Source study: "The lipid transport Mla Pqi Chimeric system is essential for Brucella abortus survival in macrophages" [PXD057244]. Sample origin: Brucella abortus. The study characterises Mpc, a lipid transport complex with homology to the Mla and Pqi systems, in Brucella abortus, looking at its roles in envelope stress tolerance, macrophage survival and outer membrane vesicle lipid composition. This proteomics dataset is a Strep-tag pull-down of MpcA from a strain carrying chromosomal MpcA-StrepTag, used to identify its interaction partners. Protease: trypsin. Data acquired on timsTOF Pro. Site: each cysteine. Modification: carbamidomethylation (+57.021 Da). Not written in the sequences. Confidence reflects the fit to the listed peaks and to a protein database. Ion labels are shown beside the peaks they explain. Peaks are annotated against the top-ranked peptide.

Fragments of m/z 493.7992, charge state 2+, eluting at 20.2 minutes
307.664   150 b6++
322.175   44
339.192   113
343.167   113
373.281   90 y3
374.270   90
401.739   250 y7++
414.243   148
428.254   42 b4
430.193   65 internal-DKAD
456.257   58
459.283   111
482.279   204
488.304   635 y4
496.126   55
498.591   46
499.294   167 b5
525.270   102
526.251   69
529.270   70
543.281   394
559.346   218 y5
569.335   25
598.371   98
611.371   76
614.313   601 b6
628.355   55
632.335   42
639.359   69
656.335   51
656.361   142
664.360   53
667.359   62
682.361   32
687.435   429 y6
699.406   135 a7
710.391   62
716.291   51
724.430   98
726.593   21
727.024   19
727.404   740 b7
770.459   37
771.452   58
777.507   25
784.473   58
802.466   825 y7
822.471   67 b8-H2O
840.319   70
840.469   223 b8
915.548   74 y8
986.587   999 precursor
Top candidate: ALDKADLIK [near certain, 99%]
Mods: none | Calculated mass: 985.5808 Da | Mass error: +3.1 ppm | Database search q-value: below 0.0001 | From protein: D-3-phosphoglycerate dehydrogenase (serA-2, Q577L4) | Location: 42-50 | Observed mass: 985.584 Da | Stretches of unproven order: none